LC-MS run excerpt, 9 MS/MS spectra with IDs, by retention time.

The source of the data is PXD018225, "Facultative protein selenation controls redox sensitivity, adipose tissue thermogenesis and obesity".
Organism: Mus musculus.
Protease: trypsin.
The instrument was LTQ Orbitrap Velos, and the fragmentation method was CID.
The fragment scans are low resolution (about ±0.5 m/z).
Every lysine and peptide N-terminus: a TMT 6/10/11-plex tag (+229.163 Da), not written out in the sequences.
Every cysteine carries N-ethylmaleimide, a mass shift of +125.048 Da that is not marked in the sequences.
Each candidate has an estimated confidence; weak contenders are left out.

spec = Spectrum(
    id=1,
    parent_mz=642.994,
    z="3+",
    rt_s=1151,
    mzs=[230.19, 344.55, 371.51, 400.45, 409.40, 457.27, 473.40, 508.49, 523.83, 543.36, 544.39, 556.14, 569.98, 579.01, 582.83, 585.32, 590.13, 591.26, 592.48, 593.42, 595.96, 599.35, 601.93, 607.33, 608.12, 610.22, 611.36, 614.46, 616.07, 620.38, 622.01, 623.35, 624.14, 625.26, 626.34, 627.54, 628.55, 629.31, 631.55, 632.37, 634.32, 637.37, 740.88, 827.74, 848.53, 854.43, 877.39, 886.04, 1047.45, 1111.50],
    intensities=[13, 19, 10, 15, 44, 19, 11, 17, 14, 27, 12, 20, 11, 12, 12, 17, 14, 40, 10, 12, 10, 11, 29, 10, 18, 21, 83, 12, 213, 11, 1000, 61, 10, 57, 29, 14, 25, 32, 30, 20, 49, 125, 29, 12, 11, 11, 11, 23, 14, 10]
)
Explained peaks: y6^2 = 409.40, b8-18^2 = 611.36, precursor-18^3 = 637.37
Match: RVSFEM(ox)DEEERVR (90%)

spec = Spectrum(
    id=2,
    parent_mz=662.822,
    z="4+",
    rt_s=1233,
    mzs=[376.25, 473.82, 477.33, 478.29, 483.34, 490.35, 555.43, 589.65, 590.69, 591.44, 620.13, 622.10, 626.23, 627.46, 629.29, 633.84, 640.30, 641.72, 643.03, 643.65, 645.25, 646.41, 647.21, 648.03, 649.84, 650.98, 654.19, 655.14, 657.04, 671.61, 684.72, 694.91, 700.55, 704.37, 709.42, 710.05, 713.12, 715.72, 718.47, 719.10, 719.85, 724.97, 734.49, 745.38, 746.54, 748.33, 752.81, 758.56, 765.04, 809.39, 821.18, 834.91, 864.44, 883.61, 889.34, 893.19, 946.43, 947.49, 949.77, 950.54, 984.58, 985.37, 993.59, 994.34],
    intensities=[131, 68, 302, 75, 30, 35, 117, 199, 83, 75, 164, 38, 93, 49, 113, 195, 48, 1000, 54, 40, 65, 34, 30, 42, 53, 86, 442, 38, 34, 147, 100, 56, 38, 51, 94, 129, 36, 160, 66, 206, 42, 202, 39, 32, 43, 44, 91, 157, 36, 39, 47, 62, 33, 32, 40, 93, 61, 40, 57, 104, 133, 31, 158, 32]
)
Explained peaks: y1 = 376.25, y2 = 477.33, b13^2 = 893.19, b15^2 = 993.59, b16^3 = 724.97, b17^3 = 758.56, b15-18^2 = 984.58, y9^2 or y14-18^3 = 626.23, y2+i = 478.29
Match: DSHWEENRNENSGNSWTK (90%)

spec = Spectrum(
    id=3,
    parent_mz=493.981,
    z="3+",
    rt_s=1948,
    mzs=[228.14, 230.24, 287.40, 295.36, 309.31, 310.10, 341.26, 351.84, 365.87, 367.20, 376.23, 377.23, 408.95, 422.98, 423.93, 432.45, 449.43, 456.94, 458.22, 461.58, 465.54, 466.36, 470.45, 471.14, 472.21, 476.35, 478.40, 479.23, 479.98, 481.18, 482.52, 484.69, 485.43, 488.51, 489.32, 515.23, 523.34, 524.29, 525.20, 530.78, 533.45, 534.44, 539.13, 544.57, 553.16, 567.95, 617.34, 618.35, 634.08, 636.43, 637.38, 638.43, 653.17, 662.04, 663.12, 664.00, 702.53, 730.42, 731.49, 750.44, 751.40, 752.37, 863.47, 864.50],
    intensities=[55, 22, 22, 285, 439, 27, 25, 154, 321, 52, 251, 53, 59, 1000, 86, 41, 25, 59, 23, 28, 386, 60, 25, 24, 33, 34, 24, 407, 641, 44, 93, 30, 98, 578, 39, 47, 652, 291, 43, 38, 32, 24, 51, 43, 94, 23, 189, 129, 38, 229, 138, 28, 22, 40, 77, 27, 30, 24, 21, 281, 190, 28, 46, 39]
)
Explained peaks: y1 = 376.23, y2 = 523.34, y3 = 636.43, y4 = 750.44, y5 = 863.47, y5^2 = 432.45, b1 = 367.20, b3 = 617.34, b3^2 = 309.31, b4 = 730.42, b4^2 = 365.87, b5^2 = 422.98, b6^2 = 479.23, b7^2 = 553.16, y1+i = 377.23, y2+i = 524.29
Match: HLHLNIFK (99%)

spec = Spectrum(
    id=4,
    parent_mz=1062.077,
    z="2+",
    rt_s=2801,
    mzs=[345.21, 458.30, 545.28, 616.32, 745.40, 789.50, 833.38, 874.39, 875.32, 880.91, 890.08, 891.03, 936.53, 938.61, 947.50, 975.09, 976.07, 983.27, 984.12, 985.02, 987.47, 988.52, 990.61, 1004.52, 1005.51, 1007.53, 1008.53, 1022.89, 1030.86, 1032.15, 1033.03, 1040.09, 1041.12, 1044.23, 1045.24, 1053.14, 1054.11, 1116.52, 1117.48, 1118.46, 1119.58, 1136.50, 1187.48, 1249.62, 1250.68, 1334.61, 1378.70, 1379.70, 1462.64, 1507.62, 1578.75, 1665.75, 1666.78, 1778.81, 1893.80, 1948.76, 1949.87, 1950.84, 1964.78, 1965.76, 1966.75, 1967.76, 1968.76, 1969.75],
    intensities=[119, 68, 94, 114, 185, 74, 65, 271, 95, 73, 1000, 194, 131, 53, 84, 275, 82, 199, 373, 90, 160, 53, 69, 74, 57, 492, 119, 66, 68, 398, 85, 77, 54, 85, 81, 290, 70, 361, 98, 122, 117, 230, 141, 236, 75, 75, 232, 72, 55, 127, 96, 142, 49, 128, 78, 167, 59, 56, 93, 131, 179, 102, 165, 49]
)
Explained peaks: y4 = 789.50, y5 = 936.53, y6 = 1007.53, y7 = 1136.50, y8 = 1249.62, y9 = 1378.70, y10 = 1507.62, y11 = 1578.75, y12 = 1665.75, y12^2 = 833.38, y13 = 1778.81, y13^2 = 890.08, b1 = 345.21, b2 = 458.30, b3 = 545.28, b4 = 616.32, b5 = 745.40, b6 = 874.39, b7 = 987.47, b8 = 1116.52, b9 = 1187.48, b10 = 1334.61, b11 = 1462.64, b13^2 = 975.09, y6-17 = 990.61, y7-18 = 1118.46, y13-18^2 = 880.91, precursor-18^2 = 1053.14, b6+i = 875.32, b7+i = 988.52, y6+i = 1008.53, b8+i = 1117.48, y8+i = 1250.68, y9+i = 1379.70, y12+i = 1666.78
Match: DLSAEELEAFQKER (99%)

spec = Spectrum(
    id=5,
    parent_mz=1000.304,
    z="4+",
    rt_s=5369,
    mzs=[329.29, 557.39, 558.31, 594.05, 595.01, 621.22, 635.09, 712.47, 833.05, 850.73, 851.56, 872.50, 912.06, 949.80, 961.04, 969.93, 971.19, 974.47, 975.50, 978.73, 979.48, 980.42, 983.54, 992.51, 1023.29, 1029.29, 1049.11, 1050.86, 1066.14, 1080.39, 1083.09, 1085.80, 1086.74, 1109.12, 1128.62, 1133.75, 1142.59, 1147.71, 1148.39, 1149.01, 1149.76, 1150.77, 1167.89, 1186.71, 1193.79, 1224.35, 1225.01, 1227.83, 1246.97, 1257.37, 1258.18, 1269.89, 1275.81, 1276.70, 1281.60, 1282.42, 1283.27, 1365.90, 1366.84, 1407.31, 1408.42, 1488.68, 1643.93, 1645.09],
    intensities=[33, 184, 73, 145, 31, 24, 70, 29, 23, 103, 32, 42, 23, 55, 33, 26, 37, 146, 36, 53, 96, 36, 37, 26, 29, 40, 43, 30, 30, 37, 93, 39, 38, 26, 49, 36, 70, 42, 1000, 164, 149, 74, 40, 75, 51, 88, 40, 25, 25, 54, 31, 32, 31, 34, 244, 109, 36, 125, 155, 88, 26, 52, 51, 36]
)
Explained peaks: y8 = 1186.71, y8^2 = 594.05, y13^2 = 850.73, y19^2 = 1167.89, y27^3 = 1148.39, y29^3 = 1224.35, b1 = 329.29, b3 = 557.39, b8^2 = 635.09, b11^2 = 833.05, b13^2 = 912.06, b15^2 = 1029.29, b16^2 = 1085.80, b18^2 = 1193.79, b9 or y22^2 = 1365.90, b3+i = 558.31
Match: VIDPVTGKPCAGTAYLESPLSEPREELKVS (90%)

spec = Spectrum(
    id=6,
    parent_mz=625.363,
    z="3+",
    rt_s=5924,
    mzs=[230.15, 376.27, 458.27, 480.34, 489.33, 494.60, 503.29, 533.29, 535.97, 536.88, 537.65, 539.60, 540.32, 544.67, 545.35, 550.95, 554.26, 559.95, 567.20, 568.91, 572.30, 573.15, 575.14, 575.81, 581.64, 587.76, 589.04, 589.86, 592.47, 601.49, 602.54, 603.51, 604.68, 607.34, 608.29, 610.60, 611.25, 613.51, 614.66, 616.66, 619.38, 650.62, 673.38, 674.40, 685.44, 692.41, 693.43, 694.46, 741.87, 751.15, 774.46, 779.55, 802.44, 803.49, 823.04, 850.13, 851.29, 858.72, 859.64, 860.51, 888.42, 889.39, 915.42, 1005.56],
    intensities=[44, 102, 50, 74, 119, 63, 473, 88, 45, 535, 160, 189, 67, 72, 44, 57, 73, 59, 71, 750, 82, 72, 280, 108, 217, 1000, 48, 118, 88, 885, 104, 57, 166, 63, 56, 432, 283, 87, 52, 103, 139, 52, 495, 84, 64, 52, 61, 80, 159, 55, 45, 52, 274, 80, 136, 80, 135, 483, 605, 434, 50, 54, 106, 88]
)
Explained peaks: y1 = 376.27, y2 = 489.33, y6^2 = 480.34, y7^2 = 536.88, y11^2 = 779.55, b5 = 802.44, b6 = 915.42, b6^2 = 458.27, b10^2 = 693.43, b3-18 = 540.32, precursor-18^3 = 619.38, b5+i = 803.49
Match: SQIEDLNENLLK (90%)

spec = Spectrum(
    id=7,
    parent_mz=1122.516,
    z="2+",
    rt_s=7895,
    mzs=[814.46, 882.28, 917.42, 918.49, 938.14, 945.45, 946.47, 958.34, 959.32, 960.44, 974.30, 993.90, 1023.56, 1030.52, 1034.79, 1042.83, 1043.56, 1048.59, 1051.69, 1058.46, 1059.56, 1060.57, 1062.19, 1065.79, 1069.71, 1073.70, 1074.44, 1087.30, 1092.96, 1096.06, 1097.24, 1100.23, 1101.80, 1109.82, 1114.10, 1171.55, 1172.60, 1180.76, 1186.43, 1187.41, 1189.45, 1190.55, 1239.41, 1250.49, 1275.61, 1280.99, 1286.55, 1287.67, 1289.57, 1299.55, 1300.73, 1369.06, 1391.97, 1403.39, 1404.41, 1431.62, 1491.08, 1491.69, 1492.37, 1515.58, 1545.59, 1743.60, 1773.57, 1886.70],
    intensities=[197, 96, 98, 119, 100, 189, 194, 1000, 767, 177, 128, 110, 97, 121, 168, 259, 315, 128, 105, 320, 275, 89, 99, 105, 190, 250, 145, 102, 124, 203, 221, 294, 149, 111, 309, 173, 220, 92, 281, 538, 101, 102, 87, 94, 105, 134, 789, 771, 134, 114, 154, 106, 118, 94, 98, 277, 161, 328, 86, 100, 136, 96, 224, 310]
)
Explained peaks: y6 = 958.34, y8 = 1186.43, y9 = 1299.55, b4 = 814.46, b5 = 945.45, b6 = 1058.46, b7 = 1171.55, b8 = 1286.55, a5 = 917.42, a6 = 1030.52, y6+i = 959.32, b8+i = 1287.67
Match: ELCNMILDCCAQQR (90%)

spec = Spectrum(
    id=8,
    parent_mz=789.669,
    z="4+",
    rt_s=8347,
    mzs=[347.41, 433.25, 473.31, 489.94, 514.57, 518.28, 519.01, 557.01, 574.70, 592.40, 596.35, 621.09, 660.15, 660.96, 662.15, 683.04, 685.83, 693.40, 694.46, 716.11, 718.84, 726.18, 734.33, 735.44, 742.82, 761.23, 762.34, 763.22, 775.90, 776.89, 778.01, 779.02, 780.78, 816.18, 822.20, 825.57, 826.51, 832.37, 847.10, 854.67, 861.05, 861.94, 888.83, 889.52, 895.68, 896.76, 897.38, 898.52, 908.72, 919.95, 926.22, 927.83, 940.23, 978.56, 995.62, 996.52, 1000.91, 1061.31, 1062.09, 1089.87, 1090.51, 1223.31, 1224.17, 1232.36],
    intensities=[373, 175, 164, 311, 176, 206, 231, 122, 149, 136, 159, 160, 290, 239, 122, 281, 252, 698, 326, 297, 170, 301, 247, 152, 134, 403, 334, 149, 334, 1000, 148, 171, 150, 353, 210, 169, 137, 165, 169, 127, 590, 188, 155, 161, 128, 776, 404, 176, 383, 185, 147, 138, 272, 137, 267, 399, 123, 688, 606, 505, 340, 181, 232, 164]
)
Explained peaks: y2 = 433.25, y3 = 596.35, y4 = 693.40, y4^2 = 347.41, y7 = 978.56, y7^2 = 489.94, y8^2 = 518.28, y11^2 = 683.04, y16^2 = 919.95, y17^2 = 1000.91, b14^2 = 861.05, b15^2 = 896.76, b16^2 = 940.23, b18^2 = 1061.31, b19^2 = 1089.87, b22^2 = 1232.36, b17-18^2 = 995.62, b22-18^2 = 1223.31, b13^2 or b6-18 = 825.57, y4+i = 694.46
Match: VTNGELLAQYMAEAASELGPSTPYGK (90%)

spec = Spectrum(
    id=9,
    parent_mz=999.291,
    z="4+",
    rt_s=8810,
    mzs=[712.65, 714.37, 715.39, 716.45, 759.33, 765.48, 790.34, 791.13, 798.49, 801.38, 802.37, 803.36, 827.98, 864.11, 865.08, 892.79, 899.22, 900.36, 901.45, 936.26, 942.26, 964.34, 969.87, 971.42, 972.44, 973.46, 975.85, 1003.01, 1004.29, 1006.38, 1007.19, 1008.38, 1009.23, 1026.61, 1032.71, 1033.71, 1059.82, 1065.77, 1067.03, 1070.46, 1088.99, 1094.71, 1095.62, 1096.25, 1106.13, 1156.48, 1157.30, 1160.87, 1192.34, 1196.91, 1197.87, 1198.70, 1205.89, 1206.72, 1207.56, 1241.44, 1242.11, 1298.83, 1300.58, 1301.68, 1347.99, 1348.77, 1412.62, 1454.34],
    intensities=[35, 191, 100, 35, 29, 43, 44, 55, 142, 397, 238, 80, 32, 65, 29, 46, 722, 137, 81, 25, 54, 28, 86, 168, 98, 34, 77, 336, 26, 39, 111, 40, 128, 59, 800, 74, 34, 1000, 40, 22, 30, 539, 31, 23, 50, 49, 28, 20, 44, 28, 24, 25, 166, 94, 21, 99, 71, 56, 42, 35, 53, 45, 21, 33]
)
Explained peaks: y5 = 714.37, y6 = 801.38, y8 = 971.42, y9 = 1070.46, y11 = 1300.58, b18^2 = 1205.89, b19^2 = 1241.44, y5+i = 715.39, y6+i = 802.37, y8+i = 972.44, y11+i = 1301.68
Match: LKPPFPADVGVFGCPTTVANVETVAVSPTICR (90%)